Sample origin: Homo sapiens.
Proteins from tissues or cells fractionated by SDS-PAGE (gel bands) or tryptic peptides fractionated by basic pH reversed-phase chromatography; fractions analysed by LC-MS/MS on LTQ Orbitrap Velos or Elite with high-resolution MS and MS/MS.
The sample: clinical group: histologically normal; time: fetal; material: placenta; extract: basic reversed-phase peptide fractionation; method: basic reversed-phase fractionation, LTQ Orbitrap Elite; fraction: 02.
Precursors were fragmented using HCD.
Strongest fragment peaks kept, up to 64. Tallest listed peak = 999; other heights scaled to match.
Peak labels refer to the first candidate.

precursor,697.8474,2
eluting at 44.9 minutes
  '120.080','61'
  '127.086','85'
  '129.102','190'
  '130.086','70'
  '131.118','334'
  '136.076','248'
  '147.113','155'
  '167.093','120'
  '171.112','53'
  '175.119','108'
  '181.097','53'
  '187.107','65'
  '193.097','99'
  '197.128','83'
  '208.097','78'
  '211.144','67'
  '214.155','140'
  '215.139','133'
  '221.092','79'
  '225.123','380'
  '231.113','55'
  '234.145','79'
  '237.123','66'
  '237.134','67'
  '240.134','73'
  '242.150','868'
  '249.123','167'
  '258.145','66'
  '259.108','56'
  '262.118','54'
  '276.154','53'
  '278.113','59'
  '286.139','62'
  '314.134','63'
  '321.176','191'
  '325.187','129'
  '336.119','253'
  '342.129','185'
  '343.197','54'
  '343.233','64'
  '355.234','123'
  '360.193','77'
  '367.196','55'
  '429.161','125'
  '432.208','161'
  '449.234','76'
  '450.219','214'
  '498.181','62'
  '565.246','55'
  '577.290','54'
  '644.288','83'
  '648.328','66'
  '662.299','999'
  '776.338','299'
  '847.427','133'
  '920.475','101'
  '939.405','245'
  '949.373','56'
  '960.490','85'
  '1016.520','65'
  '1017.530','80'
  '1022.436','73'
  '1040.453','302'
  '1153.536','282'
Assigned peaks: 129.102 y1-H2O, 130.086 y1-NH3, 136.076 imm(Y), 147.113 y1, 197.128 int LT-H2O, 214.155 a2, 215.139 int LT, 225.123 b2-NH3, 234.145 y2, 242.150 b2, 278.113 int YN, 321.176 y3, 325.187 int QLT-H2O, 342.129 int PDE, 343.197 int QLT, 355.234 b3, 429.161 int PDES, 432.208 y4-H2O, 450.219 y4, 565.246 y5, 644.288 y6-H2O, 662.299 y6, 776.338 y7, 939.405 y8, 1022.436 y9-H2O, 1040.453 y9, 1153.536 y10
Candidate peptides:
#1 IQLTYNPDESSK (0.99)
Elemental formula: C60H95N15O23 | Error: +5.5 ppm | Share of listed intensity explained: 65% | Measured neutral mass: 1393.680 Da | Stretches of unproven order: I1-Q2